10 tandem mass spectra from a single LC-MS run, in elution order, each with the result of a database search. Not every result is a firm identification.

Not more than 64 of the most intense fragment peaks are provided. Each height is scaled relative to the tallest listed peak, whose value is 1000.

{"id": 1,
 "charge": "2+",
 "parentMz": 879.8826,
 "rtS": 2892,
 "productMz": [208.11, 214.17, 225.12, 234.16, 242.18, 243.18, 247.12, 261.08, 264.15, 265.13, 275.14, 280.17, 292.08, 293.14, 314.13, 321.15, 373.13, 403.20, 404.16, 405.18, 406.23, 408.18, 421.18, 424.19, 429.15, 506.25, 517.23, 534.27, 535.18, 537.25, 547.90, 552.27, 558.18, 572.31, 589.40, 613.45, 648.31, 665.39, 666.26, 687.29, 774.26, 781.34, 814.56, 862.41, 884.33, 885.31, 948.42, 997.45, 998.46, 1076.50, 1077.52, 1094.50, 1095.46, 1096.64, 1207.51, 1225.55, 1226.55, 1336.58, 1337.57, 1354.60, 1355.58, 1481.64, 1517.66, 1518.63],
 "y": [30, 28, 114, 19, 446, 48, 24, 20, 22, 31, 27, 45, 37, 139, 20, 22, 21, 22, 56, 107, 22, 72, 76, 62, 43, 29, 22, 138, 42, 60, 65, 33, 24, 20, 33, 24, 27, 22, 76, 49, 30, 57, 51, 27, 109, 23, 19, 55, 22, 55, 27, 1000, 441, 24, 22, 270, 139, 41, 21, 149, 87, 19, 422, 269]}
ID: IQYEMPLCDEESSSK
ID confidence: probable, 90%
Protein match: Synaptophysin-like protein 2 (SYPL2, Q5VXT5) | Protein positions: 89-103
Annotated peaks: 214.17 = a2, 225.12 = b2-NH3, 234.16 = y2, 242.18 = b2, 321.15 = y3, 405.18 = b3, 406.23 = b3 iso1, 408.18 = y4, 506.25 = a4, 517.23 = b4-NH3, 534.27 = b4, 535.18 = b4 iso1, 537.25 = y5, 547.90 = y10^2, 613.45 = y11^2, 665.39 = b5, 666.26 = y6, 781.34 = y7, 884.33 = y8, 885.31 = y8 iso1, 997.45 = y9, 998.46 = y9 iso1, 1094.50 = y10, 1095.46 = y10 iso1, 1207.51 = y11-H2O, 1225.55 = y11, 1226.55 = y11 iso1, 1336.58 = y12-H2O, 1354.60 = y12, 1355.58 = y12 iso1, 1517.66 = y13, 1518.63 = y13 iso1

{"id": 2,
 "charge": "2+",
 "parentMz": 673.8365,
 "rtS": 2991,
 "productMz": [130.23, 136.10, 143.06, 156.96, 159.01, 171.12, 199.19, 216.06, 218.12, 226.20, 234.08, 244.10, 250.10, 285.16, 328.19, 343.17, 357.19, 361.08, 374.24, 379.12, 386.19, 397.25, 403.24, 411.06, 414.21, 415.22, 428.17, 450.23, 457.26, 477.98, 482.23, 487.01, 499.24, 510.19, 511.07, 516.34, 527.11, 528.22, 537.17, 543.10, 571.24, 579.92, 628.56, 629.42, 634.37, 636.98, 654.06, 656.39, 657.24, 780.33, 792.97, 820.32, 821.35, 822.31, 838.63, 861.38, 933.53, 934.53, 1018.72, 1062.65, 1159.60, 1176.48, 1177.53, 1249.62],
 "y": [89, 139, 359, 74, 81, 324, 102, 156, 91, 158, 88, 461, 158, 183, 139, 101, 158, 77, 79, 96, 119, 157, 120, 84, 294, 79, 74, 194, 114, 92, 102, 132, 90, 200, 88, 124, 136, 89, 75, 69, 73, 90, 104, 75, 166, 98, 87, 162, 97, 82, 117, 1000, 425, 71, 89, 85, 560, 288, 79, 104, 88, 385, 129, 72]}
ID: AVNELGEALAECK
ID confidence: probable, 90%
Protein match: Myosin-binding protein C, fast-type (MYBPC2, Q14324) | Protein positions: 1122-1134
Annotated peaks: 143.06 = a2, 171.12 = b2, 250.10 = y2, 285.16 = b3, 361.08 = y3-H2O, 379.12 = y3, 386.19 = a4, 397.25 = b4-NH3, 414.21 = b4, 415.22 = b4 iso1, 450.23 = y4, 499.24 = a5, 510.19 = b5-NH3, 511.07 = b5-NH3 iso1, 634.37 = y6, 820.32 = y8, 821.35 = y8 iso1, 933.53 = y9, 934.53 = y9 iso1, 1062.65 = y10, 1176.48 = y11, 1177.53 = y11 iso1

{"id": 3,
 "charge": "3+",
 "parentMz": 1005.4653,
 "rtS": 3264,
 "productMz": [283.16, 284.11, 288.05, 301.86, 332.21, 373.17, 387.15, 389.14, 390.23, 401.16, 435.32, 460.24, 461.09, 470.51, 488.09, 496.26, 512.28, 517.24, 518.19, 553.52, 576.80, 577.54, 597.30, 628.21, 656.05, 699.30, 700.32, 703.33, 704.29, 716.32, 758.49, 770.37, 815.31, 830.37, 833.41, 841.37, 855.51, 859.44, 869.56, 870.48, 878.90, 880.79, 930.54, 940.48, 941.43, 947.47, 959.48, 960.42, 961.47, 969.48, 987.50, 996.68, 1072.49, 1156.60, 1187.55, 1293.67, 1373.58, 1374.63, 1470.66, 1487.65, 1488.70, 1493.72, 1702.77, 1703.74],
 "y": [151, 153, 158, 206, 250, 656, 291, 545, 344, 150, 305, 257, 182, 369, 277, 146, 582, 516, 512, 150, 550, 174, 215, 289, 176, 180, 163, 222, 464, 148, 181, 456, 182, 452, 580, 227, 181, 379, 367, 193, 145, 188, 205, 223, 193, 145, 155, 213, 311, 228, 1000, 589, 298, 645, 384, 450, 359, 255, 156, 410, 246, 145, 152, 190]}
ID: (ac)-AQKEEAAVATEAASQNGEDLENLDDPEK
ID confidence: secure, 99%
Backbone bonds with an ion: 16 of 27 | Protein match: C->U-editing enzyme APOBEC-2 (APOBEC2, Q9Y235) | Protein positions: 2-29 | Order not shown by the fragments: A1-E5, E11-A13, S14-Q15, G17-E18, L23-D24, P26-K28
Annotated peaks: 373.17 = y3, 435.32 = b8^2, 488.09 = y4, 628.21 = b5, 699.30 = b6, 716.32 = y6, 770.37 = b7, 830.37 = y7, 869.56 = b8, 870.48 = b8 iso1, 940.48 = b9, 959.48 = y8, 987.50 = y18^2, 1072.49 = y9, 1187.55 = y10, 1373.58 = y12, 1374.63 = y12 iso1, 1470.66 = y13-NH3, 1487.65 = y13, 1488.70 = y13 iso1, 1702.77 = y15, 1703.74 = y15 iso1

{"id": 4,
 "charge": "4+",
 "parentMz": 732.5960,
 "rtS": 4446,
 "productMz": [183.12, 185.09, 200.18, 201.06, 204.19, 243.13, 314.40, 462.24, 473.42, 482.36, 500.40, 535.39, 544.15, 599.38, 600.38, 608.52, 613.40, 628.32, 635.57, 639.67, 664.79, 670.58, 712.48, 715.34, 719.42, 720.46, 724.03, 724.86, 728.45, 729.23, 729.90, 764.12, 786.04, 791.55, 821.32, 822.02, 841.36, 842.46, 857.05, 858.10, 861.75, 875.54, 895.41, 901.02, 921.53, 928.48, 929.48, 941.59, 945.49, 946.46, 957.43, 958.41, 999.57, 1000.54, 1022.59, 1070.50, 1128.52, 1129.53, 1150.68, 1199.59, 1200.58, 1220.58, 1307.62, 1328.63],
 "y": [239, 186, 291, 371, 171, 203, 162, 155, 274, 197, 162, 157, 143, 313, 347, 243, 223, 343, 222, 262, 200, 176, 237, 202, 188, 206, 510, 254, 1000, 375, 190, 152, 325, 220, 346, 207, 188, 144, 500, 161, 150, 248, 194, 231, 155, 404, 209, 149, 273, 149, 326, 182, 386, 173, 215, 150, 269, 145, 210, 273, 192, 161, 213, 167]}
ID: QVEQEKCELQAALEEAEASLEHEEGK
ID confidence: uncertain, 45%
Alternative assignments: QVEQEKCEIQAALEEAEASLEHEEGK, uncertain, 45%
These differ only by I and L, which have the same mass.
Annotated peaks, assuming the first: 200.18 = a2, 204.19 = y2, 462.24 = y4, 500.40 = y9^2, 599.38 = y5, 600.38 = y11^2, 608.52 = b10^2, 720.46 = y13-H2O^2, 786.04 = y14^2, 791.55 = b14-H2O^2, 821.32 = y15^2, 841.36 = y7, 857.05 = y16^2, 928.48 = y8, 929.48 = y8 iso1, 957.43 = b8-NH3, 958.41 = b8-NH3 iso1, 999.57 = y9, 1070.50 = b9-NH3, 1128.52 = y10, 1129.53 = y10 iso1, 1199.59 = y11, 1200.58 = y11 iso1, 1328.63 = y12

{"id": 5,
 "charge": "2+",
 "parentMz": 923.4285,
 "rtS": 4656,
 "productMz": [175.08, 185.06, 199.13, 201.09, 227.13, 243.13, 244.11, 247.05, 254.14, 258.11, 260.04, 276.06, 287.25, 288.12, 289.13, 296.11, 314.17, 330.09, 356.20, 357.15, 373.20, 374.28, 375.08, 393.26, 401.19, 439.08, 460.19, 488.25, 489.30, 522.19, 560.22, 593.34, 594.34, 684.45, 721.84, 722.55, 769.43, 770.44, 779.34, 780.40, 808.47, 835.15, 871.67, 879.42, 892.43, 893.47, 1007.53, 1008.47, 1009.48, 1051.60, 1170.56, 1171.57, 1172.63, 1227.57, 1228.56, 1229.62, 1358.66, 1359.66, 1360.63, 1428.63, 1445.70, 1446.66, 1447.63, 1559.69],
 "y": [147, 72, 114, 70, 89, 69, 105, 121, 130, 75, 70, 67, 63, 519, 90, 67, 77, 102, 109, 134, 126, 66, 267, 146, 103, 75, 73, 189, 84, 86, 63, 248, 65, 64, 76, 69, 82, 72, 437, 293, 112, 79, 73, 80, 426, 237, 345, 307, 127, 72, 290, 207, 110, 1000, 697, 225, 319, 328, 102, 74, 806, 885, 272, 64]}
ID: ACLISMGYDLGEAEFAR
ID confidence: probable, 90%
Protein match: Alpha-actinin-2 (ACTN2, P35609) | Protein positions: 780-796
Annotated peaks: 175.08 = b2 or y1, 260.04 = a3, 288.12 = b3, 373.20 = a4, 393.26 = y3, 401.19 = b4, 460.19 = a5, 488.25 = b5, 489.30 = b5 iso1, 522.19 = y4, 593.34 = y5, 594.34 = y5 iso1, 722.55 = y6, 779.34 = y7, 892.43 = y8, 893.47 = y8 iso1, 1007.53 = y9, 1170.56 = y10, 1171.57 = y10 iso1, 1227.57 = y11, 1228.56 = y11 iso1, 1358.66 = y12, 1359.66 = y12 iso1, 1428.63 = y13-NH3, 1445.70 = y13, 1446.66 = y13 iso1

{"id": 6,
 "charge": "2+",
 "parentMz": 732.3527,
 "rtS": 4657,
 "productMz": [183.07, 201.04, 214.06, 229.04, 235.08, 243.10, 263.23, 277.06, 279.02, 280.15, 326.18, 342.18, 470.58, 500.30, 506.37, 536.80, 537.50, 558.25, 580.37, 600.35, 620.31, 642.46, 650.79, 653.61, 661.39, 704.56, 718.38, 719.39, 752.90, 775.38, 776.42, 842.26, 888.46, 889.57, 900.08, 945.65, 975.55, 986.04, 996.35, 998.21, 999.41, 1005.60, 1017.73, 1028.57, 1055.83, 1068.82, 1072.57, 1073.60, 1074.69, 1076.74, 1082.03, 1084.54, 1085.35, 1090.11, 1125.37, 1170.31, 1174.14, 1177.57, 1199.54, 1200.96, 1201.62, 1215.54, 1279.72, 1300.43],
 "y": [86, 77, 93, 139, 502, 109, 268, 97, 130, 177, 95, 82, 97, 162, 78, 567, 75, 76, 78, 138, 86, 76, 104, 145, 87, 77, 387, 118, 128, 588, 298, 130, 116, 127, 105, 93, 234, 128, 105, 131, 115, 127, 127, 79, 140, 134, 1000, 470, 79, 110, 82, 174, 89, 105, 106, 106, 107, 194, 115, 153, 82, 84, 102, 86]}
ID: DFEPSLGPVCPFR
ID confidence: probable, 90%
Protein match: Decorin (DCN, P07585) | Protein positions: 45-57
Annotated peaks: 235.08 = a2, 263.23 = b2, 536.80 = y10^2, 558.25 = b5-H2O, 718.38 = y6, 719.39 = y6 iso1, 775.38 = y7, 776.42 = y7 iso1, 888.46 = y8, 975.55 = y9, 1072.57 = y10, 1073.60 = y10 iso1, 1201.62 = y11

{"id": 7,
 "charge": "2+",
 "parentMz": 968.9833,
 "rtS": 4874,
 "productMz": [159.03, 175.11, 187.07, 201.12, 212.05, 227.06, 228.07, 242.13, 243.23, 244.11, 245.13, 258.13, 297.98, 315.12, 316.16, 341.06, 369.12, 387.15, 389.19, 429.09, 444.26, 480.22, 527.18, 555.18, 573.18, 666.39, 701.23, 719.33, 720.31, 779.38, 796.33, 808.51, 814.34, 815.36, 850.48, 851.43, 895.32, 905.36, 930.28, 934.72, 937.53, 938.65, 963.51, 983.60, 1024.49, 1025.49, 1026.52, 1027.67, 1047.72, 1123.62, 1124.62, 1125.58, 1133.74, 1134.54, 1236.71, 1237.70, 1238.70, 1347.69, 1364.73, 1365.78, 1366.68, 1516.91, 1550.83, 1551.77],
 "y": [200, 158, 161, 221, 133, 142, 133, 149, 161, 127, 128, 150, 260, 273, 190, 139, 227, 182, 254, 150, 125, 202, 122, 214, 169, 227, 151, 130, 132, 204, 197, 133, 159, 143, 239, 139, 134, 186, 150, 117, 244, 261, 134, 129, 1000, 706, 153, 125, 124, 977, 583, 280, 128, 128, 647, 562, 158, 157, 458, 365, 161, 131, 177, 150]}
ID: EGAEWQLVSSAISVTTCR
ID confidence: probable, 90%
Protein match: Titin (TTN, Q8WZ42) | Protein positions: 31694-31711
Annotated peaks: 175.11 = y1, 187.07 = b2, 258.13 = b3, 369.12 = b4-H2O, 387.15 = b4, 480.22 = y4, 555.18 = b5-H2O, 573.18 = b5, 666.39 = y6, 701.23 = b6, 779.38 = y7, 796.33 = b7-H2O, 814.34 = b7, 850.48 = y8, 851.43 = y8 iso1, 937.53 = y9, 1024.49 = y10, 1025.49 = y10 iso1, 1123.62 = y11, 1124.62 = y11 iso1, 1236.71 = y12, 1237.70 = y12 iso1, 1347.69 = y13-NH3, 1364.73 = y13, 1365.78 = y13 iso1, 1550.83 = y14, 1551.77 = y14 iso1

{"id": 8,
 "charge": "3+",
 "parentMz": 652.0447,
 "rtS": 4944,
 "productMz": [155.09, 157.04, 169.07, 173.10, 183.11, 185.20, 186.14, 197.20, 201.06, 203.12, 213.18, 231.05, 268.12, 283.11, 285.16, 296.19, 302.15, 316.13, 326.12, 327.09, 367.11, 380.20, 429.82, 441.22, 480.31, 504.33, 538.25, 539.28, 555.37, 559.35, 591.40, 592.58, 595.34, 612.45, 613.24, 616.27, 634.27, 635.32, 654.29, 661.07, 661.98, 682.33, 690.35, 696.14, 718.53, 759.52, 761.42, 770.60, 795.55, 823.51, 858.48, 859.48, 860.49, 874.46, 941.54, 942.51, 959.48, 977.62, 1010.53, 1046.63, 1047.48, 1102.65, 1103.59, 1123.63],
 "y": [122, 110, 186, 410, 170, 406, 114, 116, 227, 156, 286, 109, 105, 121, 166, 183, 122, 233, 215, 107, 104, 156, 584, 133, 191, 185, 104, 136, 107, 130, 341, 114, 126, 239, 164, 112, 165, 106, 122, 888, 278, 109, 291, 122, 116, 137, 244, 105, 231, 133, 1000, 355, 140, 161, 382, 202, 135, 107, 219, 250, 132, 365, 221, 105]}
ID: LVIGQNGILSTPAVSCIIR
ID confidence: probable, 90%
Protein match: Phosphoglucomutase-1 (PGM1, P36871) | Protein positions: 86-104
Annotated peaks: 185.20 = a2, 213.18 = b2, 296.19 = y5^2, 429.82 = y8^2, 480.31 = y9^2, 504.33 = y4, 591.40 = y5, 592.58 = y5 iso1, 682.33 = b7 or b14^2, 690.35 = y6, 761.42 = y7, 795.55 = b8, 858.48 = y8, 859.48 = y8 iso1, 959.48 = y9, 977.62 = b10-H2O, 1046.63 = y10, 1047.48 = y10 iso1

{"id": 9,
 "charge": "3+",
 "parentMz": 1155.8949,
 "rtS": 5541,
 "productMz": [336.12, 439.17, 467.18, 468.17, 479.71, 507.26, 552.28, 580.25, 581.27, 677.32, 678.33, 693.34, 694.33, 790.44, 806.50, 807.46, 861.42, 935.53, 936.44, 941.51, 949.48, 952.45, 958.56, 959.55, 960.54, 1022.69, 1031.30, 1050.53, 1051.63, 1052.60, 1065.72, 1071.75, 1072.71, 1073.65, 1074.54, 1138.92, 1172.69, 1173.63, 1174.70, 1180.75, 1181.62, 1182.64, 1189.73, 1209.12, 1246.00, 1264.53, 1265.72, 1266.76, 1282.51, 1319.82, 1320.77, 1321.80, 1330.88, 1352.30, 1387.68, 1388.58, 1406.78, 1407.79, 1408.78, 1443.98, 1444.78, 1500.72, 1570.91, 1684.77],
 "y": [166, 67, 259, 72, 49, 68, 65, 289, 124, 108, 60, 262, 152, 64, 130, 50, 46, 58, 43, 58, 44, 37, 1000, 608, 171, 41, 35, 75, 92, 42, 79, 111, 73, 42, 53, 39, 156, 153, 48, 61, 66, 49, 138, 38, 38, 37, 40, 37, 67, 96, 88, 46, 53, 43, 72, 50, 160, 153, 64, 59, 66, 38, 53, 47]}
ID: (pyro)-QSHMLLIEDMTKEDAGNYSFTIPALGLSTSGR
ID confidence: secure, 99%
Backbone bonds with an ion: 18 of 31 | Protein match: Titin (TTN, Q8WZ42) | Protein positions: 2408-2439 | Order not shown by the fragments: Q1-H3, K12-Y18, G26-L27, S28-R32
Annotated peaks: 336.12 = b3, 439.17 = a4, 467.18 = b4, 468.17 = b4 iso1, 507.26 = y5, 552.28 = a5, 580.25 = b5, 581.27 = b5 iso1, 677.32 = y7, 678.33 = y7 iso1, 693.34 = b6, 694.33 = b6 iso1, 790.44 = y8, 806.50 = b7, 807.46 = b7 iso1, 861.42 = y9, 935.53 = b8, 936.44 = b8 iso1, 941.51 = y10-NH3, 958.56 = y10, 959.55 = y10 iso1, 1050.53 = b9, 1071.75 = y11, 1072.71 = y11 iso1, 1172.69 = y12, 1181.62 = b10, 1182.64 = b10 iso1, 1264.53 = b11-H2O, 1282.51 = b11, 1319.82 = y13, 1320.77 = y13 iso1, 1330.88 = y25^2, 1406.78 = y14, 1407.79 = y14 iso1, 1443.98 = y27^2

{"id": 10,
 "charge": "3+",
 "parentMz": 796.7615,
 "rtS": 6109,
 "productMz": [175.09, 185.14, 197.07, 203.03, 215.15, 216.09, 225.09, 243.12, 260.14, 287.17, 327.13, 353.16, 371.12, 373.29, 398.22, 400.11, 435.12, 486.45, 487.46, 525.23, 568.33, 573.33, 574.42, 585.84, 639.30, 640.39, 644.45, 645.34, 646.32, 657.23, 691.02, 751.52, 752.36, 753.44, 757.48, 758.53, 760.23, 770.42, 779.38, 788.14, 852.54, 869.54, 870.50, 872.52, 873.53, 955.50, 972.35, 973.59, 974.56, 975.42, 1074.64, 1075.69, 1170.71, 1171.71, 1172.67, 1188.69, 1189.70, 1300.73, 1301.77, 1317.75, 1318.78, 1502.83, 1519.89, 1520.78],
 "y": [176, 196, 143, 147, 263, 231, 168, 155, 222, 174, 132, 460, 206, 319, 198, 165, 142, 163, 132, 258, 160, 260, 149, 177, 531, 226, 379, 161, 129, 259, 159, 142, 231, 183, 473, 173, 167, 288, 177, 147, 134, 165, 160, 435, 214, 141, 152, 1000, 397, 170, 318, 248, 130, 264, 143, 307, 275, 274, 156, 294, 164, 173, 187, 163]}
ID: ELQTNALVCVENTTDLASILIK
ID confidence: probable, 90%
Protein match: Titin (TTN, Q8WZ42) | Protein positions: 27839-27860
Annotated peaks: 215.15 = a2, 225.09 = b2-H2O, 243.12 = b2, 260.14 = y2, 287.17 = y5^2, 353.16 = b3-H2O, 371.12 = b3, 373.29 = y3, 486.45 = y4, 568.33 = b5-H2O, 573.33 = y5, 585.84 = y11-H2O^2, 639.30 = b6-H2O, 640.39 = b6-H2O iso1, 644.45 = y6, 645.34 = y6 iso1, 657.23 = b6, 751.52 = y14-H2O^2, 752.36 = b7-H2O, 757.48 = y7, 758.53 = y7 iso1, 770.42 = b7, 852.54 = b8-NH3, 869.54 = b8, 872.52 = y8, 873.53 = y8 iso1, 955.50 = b9-NH3 or y9-H2O, 972.35 = b9, 973.59 = y9, 974.56 = y9 iso1, 1074.64 = y10, 1075.69 = y10 iso1, 1170.71 = y11-H2O, 1188.69 = y11, 1189.70 = y11 iso1, 1300.73 = y12-NH3, 1301.77 = y12-NH3 iso1, 1317.75 = y12, 1318.78 = y12 iso1, 1519.89 = y14, 1520.78 = y14 iso1

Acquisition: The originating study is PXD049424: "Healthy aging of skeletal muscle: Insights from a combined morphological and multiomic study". The sample under study is from Homo sapiens. Label-free proteomic profiling of healthy human skeletal muscle biopsies from two groups, to describe molecular differences in muscle under physiological conditions. The proteomes of the two groups were compared as part of a combined morphological, transcriptomic and proteomic study. The sample: material: skeletal muscle biopsy; clinical group: healthy (no neuromuscular disorder); extract: whole tissue protein lysate, tryptic digest. Digestion was done with trypsin. Note that the data were acquired on Orbitrap Fusion Lumos with HCD fragmentation. Fragment tolerance: 0.5 m/z.